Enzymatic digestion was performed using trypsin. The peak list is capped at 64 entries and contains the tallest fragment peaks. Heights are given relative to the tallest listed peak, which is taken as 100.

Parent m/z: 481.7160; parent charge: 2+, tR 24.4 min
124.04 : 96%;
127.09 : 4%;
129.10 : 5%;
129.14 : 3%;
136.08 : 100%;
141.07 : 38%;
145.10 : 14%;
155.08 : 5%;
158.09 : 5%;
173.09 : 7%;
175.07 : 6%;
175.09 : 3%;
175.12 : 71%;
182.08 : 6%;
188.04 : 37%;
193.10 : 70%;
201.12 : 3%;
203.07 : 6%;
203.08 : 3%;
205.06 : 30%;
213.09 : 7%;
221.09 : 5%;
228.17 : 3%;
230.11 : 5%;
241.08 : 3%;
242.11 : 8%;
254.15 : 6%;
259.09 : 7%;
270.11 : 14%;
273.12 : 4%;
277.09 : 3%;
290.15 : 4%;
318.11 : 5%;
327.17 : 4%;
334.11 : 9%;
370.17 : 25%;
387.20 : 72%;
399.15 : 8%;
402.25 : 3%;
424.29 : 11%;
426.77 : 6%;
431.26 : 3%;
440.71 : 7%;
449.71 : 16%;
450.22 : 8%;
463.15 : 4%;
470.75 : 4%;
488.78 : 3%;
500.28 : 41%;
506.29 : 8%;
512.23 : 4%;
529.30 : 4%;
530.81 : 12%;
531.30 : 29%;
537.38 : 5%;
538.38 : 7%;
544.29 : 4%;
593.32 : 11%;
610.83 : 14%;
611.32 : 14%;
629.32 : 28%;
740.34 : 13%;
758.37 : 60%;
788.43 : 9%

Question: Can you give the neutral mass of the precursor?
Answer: By the relation M = (m/z − 1.00728) × 2, M is 961.417 Da.

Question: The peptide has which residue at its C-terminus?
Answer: It is arginine (R).

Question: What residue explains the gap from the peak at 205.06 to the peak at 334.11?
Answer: The distance between the peaks is 129.05, which fits the residue mass of glutamate (E), 129.04.

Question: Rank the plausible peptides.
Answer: GM[+15.9949]EEIPDR (near certain)

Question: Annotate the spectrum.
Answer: b2-CH4SO = 141.07, y1-NH3 = 158.09, y1 = 175.12, b2 = 205.06, b3-CH4SO = 270.11, y2-NH3 = 273.12, y2 = 290.15, b3 = 334.11, y3-NH3 = 370.17, y3 = 387.20, b4-CH4SO = 399.15, b4 = 463.15, y4 = 500.28, y5 = 629.32, y6 = 758.37

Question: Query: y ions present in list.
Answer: y1, y2, y3, y4, y5 and y6.

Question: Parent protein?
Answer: Nicotinate phosphoribosyltransferase (PTSG_10034, F2UPB4, Salpingoeca rosetta), residues 221 to 228.

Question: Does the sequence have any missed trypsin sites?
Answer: No, none.